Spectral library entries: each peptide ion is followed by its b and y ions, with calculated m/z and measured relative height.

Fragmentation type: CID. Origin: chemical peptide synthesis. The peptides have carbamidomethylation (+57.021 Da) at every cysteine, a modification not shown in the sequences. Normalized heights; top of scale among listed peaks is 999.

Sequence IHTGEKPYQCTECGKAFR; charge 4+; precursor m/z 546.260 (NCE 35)
174.445/2 y4+++
175.119/15 y1
193.452/1 y5+++
197.116/5 y3++
205.113/14 b4++
251.150/999 b2
255.141/2 b7+++
261.163/25 y4++
289.810/177 y7+++
322.187/33 y2
323.492/11 y8+++
352.182/83 b9+++
352.198/83 b3
369.689/510 y6++
376.836/8 y9+++
382.208/6 b7++
393.224/164 y3
405.526/4 b10+++
409.219/11 b4
419.522/9 y10+++
434.211/29 y7++
439.208/6 b11+++
463.740/28 b8++
473.876/27 y11+++
482.222/14 b12+++
484.735/73 y8++
506.227/251 y12+++
521.319/89 y4
535.566/123 b13+++
538.262/836 b5
548.926/135 y13+++
564.750/190 y9++
578.341/112 y5
591.940/29 y14+++
607.785/34 b10++
620.950/64 b16+++
628.779/155 y10++
658.309/32 b11++
666.357/50 b6
690.316/134 y17+++
710.311/102 y11++
722.830/94 b12++
738.372/82 y6
758.837/620 y12++
763.410/12 b7
802.845/16 b13++
822.885/139 y13++
867.414/30 y7
895.403/4 b15++
915.917/25 y15++
926.473/4 b8
930.922/1 b16++
966.441/2 y16++
968.462/12 y8
1034.970/3 y17++
1128.492/6 y9

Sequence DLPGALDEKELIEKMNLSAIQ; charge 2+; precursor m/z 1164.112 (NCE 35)
326.171/1 b3
331.198/1 y3
383.193/8 b4
418.230/21 y4
454.230/210 b5
531.314/20 y5
534.764/2 b10++
567.314/46 b6
591.306/2 b11++
630.355/25 y11++
645.357/74 y6
682.341/27 b7
712.369/45 b13++
776.397/69 y7
776.417/69 b14++
811.383/81 b8
823.445/51 y14++
841.937/278 b15++
880.959/18 y15++
904.492/221 y8
937.501/39 y16++
939.478/46 b9
955.501/120 b17++
973.019/27 y17++
999.017/38 b18++
1001.530/107 y18++
1033.535/465 y9
1034.535/468 b19++
1050.056/999 y19++
1068.521/202 b10
1091.077/659 b20++
1146.619/146 y10
1181.605/192 b11
1259.703/98 y11
1294.689/328 b12
1388.745/100 y12
1423.731/212 b13
1516.840/78 y13
1551.826/89 b14
1645.883/123 y14
1682.867/97 b15
1760.910/49 y15
1796.910/44 b16
1873.994/21 y16
1909.994/50 b17
1945.031/3 y17
1997.026/11 b18

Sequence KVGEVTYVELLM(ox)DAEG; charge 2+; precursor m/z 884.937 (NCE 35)
276.119/12 y3
285.192/3 b3
391.146/41 y4
414.235/60 b4
438.745/5 b8++
503.266/31 b9++
513.303/216 b5
538.181/195 y5
614.351/231 b6
616.350/36 b11++
651.265/271 y6
747.381/337 b13++
764.349/252 y7
777.414/526 b7
782.900/244 b14++
847.421/999 b15++
876.483/677 b8
893.392/94 y8
992.461/275 y9
1005.525/534 b9
1118.609/550 b10
1155.524/126 y10
1231.693/580 b11
1256.572/113 y11
1355.640/19 y12
1378.729/240 b12
1484.682/4 y13
1493.756/55 b13
1541.704/22 y14
1564.793/66 b14
1640.772/1 y15

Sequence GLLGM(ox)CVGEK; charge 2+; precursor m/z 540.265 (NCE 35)
171.113/38 b2
276.155/14 y2
284.197/86 b3
333.177/163 y3
341.218/19 b4
370.159/7 y6++
398.670/12 y7++
432.245/29 y4
455.212/999 y8++
488.254/37 b5
511.754/16 y9++
592.276/84 y5
648.284/14 b6
739.311/80 y6
747.353/116 b7
796.333/606 y7
804.374/28 b8
909.417/152 y8
933.417/79 b9

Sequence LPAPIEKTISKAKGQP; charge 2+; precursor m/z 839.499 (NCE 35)
282.181/10 b3
301.151/2 y3
379.234/4 b4
414.751/9 y8++
429.246/39 y4
465.274/2 y9++
492.318/9 b5
500.283/29 y5
529.322/8 y10++
589.861/8 b11++
621.361/36 b6
625.379/98 b12++
628.378/18 y6
650.385/7 y12++
689.427/203 b13++
698.912/239 y13++
715.410/54 y7
717.938/73 b14++
734.430/51 y14++
749.456/50 b7
781.967/999 b15++
828.494/19 y8
850.503/16 b8
929.541/43 y9
963.587/33 b9
1050.619/29 b10
1057.636/33 y10
1178.714/21 b11
1186.679/24 y11
1249.751/44 b12
1299.763/3 y12
1377.846/26 b13
1396.816/14 y13
1434.868/21 b14
1467.853/16 y14
1562.927/1 b15